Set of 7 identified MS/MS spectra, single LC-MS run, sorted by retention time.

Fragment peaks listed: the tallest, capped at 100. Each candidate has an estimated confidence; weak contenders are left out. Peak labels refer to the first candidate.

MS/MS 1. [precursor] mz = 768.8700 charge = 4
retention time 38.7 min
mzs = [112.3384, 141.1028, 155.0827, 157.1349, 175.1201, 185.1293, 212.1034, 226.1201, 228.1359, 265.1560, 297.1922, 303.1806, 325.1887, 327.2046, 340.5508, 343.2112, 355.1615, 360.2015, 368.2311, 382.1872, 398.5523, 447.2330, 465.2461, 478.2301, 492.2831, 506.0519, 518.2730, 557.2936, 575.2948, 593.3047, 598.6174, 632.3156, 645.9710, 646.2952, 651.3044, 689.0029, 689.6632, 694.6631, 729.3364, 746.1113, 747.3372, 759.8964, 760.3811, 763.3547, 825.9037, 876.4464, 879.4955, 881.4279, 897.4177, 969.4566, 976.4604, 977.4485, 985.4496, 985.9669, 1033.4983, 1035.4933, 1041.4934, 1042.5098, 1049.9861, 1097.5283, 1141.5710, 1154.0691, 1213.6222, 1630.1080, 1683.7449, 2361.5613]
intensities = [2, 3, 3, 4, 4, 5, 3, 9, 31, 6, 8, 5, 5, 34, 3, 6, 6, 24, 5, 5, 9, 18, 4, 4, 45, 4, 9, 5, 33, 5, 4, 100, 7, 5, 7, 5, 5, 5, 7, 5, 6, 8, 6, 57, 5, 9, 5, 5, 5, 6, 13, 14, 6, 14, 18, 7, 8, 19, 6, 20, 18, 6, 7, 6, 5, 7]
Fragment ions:
y1 +R	175.1201
y3 +GA	303.1806
y4 +G	360.2015
y5 +S	447.2330
y6 +A	518.2730
y7 +G	575.2948
y8 +G	632.3156
y9 +M	763.3547
y9^2+	382.1872
y10 +L	876.4464
b2 +[Carbamyl]-AP	212.1034
internal EQP	355.1615
internal PPPGE	478.2301
Call: [Carbamyl]-APPPGEPGLSHSGSEQPEQTGLLMGGASGGAR [90%]
Calculated mass: 3071.4367 Da | Protein match: Basal cell adhesion molecule (BCAM, P50895) | Residues: 587-618 | Measured neutral mass: 3071.451 Da

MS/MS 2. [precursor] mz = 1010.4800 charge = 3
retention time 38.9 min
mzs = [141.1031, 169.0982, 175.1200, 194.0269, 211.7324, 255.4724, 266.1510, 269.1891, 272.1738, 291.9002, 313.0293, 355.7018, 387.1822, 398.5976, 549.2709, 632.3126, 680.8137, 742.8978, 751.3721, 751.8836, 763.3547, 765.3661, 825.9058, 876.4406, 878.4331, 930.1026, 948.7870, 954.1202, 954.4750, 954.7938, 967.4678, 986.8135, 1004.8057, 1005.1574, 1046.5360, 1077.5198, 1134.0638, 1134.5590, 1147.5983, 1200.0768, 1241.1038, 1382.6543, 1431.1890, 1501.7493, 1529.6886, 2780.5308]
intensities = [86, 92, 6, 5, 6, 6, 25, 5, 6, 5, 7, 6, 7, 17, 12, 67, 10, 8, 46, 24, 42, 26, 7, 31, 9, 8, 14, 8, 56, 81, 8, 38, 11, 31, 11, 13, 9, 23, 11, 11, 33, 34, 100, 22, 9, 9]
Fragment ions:
y1 +R	175.1200
y8	632.3126
y9 +M	763.3547
y10 +L	876.4406
y12 +GL	1046.5360
y13 +T	1147.5983
y16 +PEQ	1501.7493
y16^2+	751.3721
y26^2+	1241.1038
y29^2+ +PGE	1382.6543
y30^2+ +P	1431.1890
y31^3+ +P	986.8135
b2 +AP	169.0982
b3 +P	266.1510
b6 +PGE	549.2709
b22^2+	1077.5198
b23^2+ +L	1134.0638
a2	141.1031
prec-NH3^3+	1004.8057
b23^2+ isotope	1134.5590
Call: APPPGEPGLSHSGSEQPEQTGLLMGGASGGAR [90%]
Calculated mass: 3028.4309 Da | Protein match: Basal cell adhesion molecule (BCAM, P50895) | Residues: 587-618 | Measured neutral mass: 3028.418 Da

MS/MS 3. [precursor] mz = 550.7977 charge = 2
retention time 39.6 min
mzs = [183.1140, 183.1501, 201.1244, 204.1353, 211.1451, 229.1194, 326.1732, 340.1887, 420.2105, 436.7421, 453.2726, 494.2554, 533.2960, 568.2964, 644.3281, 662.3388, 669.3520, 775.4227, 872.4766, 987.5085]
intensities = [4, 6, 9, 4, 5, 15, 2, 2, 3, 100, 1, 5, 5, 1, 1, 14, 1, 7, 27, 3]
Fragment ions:
y2 +GK	204.1353
y4 +SE	420.2105
y5 +L	533.2960
y6 +E	662.3388
y7 +L	775.4227
y8 +P	872.4766
y8^2+	436.7421
y9 +D	987.5085
y9^2+	494.2554
b2 +LD	229.1194
b3 +P	326.1732
b5 +LE	568.2964
y6-H2O	644.3281
a2	201.1244
internal PL-CO	183.1501
internal PL	211.1451
internal PLE	340.1887
internal PLEL	453.2726
internal PLELSE	669.3520
Call: LDPLELSEGK [99%]
Calculated mass: 1099.5761 Da | Protein match: Basal cell adhesion molecule (BCAM, P50895) | Residues: 361-370 | Measured neutral mass: 1099.581 Da

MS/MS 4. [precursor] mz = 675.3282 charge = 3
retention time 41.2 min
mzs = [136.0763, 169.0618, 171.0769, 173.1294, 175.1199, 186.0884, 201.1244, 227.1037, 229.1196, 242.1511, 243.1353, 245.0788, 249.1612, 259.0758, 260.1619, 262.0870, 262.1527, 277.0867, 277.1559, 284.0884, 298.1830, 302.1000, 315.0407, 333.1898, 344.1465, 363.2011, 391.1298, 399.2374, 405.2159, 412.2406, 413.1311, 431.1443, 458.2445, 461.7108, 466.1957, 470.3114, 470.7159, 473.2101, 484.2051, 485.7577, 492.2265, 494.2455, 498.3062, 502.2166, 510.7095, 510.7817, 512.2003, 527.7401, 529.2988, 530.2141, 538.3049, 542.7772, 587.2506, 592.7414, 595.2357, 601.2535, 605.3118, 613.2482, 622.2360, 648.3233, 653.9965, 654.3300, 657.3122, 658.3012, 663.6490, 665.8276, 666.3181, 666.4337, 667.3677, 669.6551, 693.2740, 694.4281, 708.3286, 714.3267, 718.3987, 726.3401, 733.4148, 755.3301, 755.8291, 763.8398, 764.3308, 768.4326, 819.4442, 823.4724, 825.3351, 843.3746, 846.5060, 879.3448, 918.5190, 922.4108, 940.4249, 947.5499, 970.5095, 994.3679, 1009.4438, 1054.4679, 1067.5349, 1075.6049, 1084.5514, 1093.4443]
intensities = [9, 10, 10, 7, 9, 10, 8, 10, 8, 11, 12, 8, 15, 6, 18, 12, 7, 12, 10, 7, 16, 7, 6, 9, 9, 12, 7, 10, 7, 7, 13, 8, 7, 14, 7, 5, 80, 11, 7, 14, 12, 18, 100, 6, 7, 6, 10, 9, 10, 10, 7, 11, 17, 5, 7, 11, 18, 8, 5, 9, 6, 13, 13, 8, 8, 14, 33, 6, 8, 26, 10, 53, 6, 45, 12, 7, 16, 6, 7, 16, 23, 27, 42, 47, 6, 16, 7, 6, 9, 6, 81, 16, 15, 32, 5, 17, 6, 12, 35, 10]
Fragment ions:
y1 +R	175.1199
y2 +S	262.1527
y3 +T	363.2011
y4 +M	494.2455
y5 +Y	657.3122
y6 +G	714.3267
y7 +E	843.3746
y8 +P	940.4249
y8^2+	470.7159
y9 +N	1054.4679
y9^2+	527.7401
y10^2+ +M[Oxidation]	601.2535
y13^2+ +PVE	763.8398
b3 +RLE	399.2374
b4 +V	498.3062
b5^2+ +P	298.1830
b6 +V	694.4281
b7 +E	823.4724
b7^2+	412.2406
b8 +M[Oxidation]	970.5095
b8^2+	485.7577
b9 +N	1084.5514
b9^2+	542.7772
y8-H2O	922.4108
y8-H2O^2+	461.7108
y10-NH3^2+	592.7414
y13-NH3^2+	755.3301
b9-NH3	1067.5349
a4	470.3114
a6	666.4337
prec-CH4SO^3+	653.9965
prec-NH3^3+	669.6551
internal EV-CO	201.1244
internal PE	227.1037
internal EV	229.1196
internal LE	243.1353
internal EM[Oxidation]-H2O	259.0758
internal M[Oxidation]N	262.0870
internal EM[Oxidation]	277.0867
internal EM[Oxidation]N	391.1298
internal PVEM[Oxidation]	473.2101
internal PVEM[Oxidation]N	587.2506
imm. Y	136.0763
prec-CH4SO^3+ isotope	654.3300
y13-NH3^2+ isotope	755.8291
Call: RLEVPVEM[Oxidation]NPEGYMTSR [99%]
Calculated mass: 2022.9503 Da | Protein match: Basal cell adhesion molecule (BCAM, P50895) | Residues: 191-207 | Measured neutral mass: 2022.963 Da

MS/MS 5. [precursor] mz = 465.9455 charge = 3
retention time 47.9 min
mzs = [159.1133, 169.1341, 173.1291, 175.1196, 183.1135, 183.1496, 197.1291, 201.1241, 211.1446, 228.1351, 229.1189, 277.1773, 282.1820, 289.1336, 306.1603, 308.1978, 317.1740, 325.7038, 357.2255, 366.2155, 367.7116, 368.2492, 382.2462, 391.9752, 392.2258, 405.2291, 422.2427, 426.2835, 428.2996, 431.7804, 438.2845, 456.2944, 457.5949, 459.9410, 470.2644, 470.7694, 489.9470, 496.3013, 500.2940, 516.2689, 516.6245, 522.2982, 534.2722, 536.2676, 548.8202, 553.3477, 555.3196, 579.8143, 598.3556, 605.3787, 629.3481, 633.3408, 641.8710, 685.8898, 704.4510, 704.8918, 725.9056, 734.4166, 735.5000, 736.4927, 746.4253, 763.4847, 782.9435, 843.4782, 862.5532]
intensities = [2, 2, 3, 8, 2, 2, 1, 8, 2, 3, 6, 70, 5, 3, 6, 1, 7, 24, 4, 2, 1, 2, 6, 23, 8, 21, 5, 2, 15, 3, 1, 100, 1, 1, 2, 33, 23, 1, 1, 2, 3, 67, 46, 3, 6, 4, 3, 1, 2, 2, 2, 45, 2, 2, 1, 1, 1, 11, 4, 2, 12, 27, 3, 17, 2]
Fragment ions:
y1 +R	175.1196
y2 +M	306.1603
y3 +V	405.2291
y4 +E	534.2722
y5 +V	633.3408
y5^2+	317.1740
y6 +L	746.4253
y7 +P	843.4782
y7^2+	422.2427
y8^2+ +P	470.7694
b3 +RLS	357.2255
b4 +V	456.2944
b5 +P	553.3477
b5^2+	277.1773
b6^2+ +P	325.7038
b7 +L	763.4847
b7^2+	382.2462
b8 +V	862.5532
b8^2+	431.7804
b9^2+ +E	496.3013
y2-NH3	289.1336
b4-H2O	438.2845
a4	428.2996
prec-H2O^3+	459.9410
internal VP-CO	169.1341
internal LS-CO	173.1291
internal LS-H2O	183.1135
internal PL-CO	183.1496
internal VP	197.1291
internal LS	201.1241
internal PL	211.1446
internal VE	229.1189
internal PPL	308.1978
Call: RLSVPPLVEVMR [99%]
Calculated mass: 1394.8068 Da | Protein match: Basal cell adhesion molecule (BCAM, P50895) | Residues: 34-45 | Measured neutral mass: 1394.815 Da

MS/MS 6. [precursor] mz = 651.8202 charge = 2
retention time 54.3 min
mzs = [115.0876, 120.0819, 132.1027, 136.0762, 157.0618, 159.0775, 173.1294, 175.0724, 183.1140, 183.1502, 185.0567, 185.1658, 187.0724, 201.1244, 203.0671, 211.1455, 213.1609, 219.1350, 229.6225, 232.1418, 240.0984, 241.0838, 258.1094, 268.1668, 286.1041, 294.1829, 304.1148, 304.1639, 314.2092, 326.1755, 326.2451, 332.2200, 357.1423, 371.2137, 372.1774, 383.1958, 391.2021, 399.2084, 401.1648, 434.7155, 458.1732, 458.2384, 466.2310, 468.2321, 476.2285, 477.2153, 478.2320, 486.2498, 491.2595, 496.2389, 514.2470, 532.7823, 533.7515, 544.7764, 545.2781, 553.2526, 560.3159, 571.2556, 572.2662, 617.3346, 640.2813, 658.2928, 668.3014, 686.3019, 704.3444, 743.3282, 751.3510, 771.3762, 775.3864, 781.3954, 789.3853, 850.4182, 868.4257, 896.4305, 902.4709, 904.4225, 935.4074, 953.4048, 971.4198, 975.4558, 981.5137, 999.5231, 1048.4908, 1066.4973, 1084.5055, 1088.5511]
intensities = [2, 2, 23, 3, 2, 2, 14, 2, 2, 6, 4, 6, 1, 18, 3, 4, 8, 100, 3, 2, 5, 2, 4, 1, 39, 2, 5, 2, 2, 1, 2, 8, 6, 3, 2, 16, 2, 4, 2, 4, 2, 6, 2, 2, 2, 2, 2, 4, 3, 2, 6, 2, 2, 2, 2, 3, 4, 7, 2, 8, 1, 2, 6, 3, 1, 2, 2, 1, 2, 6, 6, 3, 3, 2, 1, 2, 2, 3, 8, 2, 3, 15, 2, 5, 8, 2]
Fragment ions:
y1 +L	132.1027
y2 +S	219.1350
y3 +L	332.2200
y5 +PM	560.3159
y6 +G	617.3346
y8 +GD	789.3853
y9 +L	902.4709
y10 +P	999.5231
b2 +DS	203.0671
b3 +T	304.1148
b4 +P	401.1648
b7 +LGD	686.3019
b8 +G	743.3282
b10 +PM	971.4198
b11 +L	1084.5055
y2-H2O	201.1244
y3-H2O	314.2092
y8-H2O	771.3762
y10-H2O	981.5137
b2-H2O	185.0567
b3-H2O	286.1041
b5-H2O	496.2389
b10-H2O	953.4048
b11-H2O	1066.4973
a2	175.0724
internal PL-CO	183.1502
internal PL	211.1455
internal PLG	268.1668
internal PLGD	383.1958
internal GPML	399.2084
Call: DSTPLGDGPMLSL [99%]
Calculated mass: 1301.6173 Da | Protein match: Basal cell adhesion molecule (BCAM, P50895) | Residues: 399-411 | Measured neutral mass: 1301.626 Da

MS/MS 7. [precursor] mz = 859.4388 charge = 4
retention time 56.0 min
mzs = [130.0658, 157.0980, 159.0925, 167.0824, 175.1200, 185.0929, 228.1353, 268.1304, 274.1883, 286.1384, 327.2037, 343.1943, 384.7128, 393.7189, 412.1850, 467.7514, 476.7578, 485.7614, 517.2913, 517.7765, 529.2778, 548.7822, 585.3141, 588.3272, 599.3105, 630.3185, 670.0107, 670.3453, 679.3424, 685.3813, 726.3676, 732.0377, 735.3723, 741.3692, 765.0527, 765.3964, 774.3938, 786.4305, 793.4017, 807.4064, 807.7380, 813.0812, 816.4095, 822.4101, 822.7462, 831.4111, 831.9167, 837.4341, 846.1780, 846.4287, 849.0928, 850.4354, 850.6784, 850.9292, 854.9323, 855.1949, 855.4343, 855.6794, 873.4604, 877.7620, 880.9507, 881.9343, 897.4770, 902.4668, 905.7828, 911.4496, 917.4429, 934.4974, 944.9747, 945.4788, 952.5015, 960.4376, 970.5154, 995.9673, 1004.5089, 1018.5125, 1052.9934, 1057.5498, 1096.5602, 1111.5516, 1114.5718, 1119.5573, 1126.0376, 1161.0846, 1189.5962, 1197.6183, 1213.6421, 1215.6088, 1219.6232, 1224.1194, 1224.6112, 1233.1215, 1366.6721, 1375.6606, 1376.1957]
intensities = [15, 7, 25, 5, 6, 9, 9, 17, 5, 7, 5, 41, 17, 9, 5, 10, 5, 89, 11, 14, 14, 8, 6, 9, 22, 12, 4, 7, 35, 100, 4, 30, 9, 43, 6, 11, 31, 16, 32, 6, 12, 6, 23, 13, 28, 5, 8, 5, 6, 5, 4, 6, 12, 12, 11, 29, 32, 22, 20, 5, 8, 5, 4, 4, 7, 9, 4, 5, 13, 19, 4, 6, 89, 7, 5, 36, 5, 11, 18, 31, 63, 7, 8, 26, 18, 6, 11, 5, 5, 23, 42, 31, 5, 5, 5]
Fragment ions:
y1 +R	175.1200
y2 +V	274.1883
y4 +GW	517.2913
y5 +A	588.3272
y6 +P	685.3813
y6^2+	343.1943
y7 +T	786.4305
y7^2+	393.7189
y8 +S	873.4604
y9 +P	970.5154
y9^2+	485.7614
y10 +S	1057.5498
y10^2+	529.2778
y11 +G	1114.5718
y12 +V	1213.6421
y20^2+	1119.5573
b2 +SP	185.0929
b3 +T	286.1384
b9^2+	517.7765
b10 +Y	1197.6183
b10^2+	599.3105
b14^2+	831.4111
b15^2+ +V	880.9507
b16^2+ +Q	944.9747
b16^3+	630.3185
b17^2+ +F	1018.5125
b17^3+	679.3424
b18^2+ +W	1111.5516
b18^3+	741.3692
b19^2+ +V	1161.0846
b19^3+	774.3938
b20^2+ +G	1189.5962
b20^3+	793.4017
b21^2+ +S	1233.1215
b21^3+	822.4101
y7-H2O^2+	384.7128
y9-H2O	952.5015
y9-H2O^2+	476.7578
y11-H2O	1096.5602
y11-H2O^2+	548.7822
b2-H2O	167.0824
b3-H2O	268.1304
b24-H2O^2+	1366.6721
a2	157.0980
prec-H2O^4+	854.9323
internal VQ	228.1353
imm. W	159.0925
b21^3+ isotope	822.7462
b14^2+ isotope	831.9167
b16^2+ isotope	945.4788
Call: SPTFHLTLHYPTEHVQFWVGSPSTPAGWVR [99%]
Calculated mass: 3433.6996 Da | Protein match: Basal cell adhesion molecule (BCAM, P50895) | Residues: 253-282 | Measured neutral mass: 3433.726 Da

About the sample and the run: Organism(s): Homo sapiens. Fragmentation was carried out by HCD.